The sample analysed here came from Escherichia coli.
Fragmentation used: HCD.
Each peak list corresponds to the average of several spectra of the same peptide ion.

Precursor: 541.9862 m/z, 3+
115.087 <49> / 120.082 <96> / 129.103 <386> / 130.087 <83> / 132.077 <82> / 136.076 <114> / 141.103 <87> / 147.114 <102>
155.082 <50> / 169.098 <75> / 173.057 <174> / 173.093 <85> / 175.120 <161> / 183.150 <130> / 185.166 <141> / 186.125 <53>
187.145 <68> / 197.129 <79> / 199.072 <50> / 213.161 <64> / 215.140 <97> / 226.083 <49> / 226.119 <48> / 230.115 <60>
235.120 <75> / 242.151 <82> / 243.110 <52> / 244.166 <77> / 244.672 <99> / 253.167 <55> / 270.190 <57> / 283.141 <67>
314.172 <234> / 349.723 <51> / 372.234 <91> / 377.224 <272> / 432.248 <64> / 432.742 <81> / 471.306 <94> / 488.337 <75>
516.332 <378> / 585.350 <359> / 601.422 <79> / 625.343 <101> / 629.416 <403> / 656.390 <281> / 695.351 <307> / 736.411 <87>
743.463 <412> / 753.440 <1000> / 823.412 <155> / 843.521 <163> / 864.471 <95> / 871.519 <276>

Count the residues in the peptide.
Number of residues: 14.

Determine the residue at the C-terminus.
Lysine [K].

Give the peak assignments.
  147.114 y_1
  244.166 y_2
  471.306 y_4
  585.350 y_5
  656.390 y_6
  753.440 y_7
  377.224 y_7^2
  270.190 b_2
  516.332 b_4
  629.416 b_5
  743.463 b_6
  372.234 b_6^2
  871.519 b_7
  129.103 y_1-H2O
  130.087 y_1-NH3
  736.411 y_7-NH3
  864.471 y_8-NH3
  432.742 y_8-NH3^2
  253.167 b_2-NH3
  488.337 a_4
  601.422 a_5
  843.521 a_7
  141.103 int PA-CO
  169.098 int PA
  185.166 int VL-CO
  213.161 int VL
  226.119 int QP
  243.110 int NQ
  283.141 int PAN
  120.082 immonium F

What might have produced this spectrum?
LRFVLNQPANARPK [secure]

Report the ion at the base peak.
m/z 753.440 is identified as y_7, representing the last 7 residues (PANARPK), charge 1+.

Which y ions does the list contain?
y1, y2, y4, y5, y6 and y7.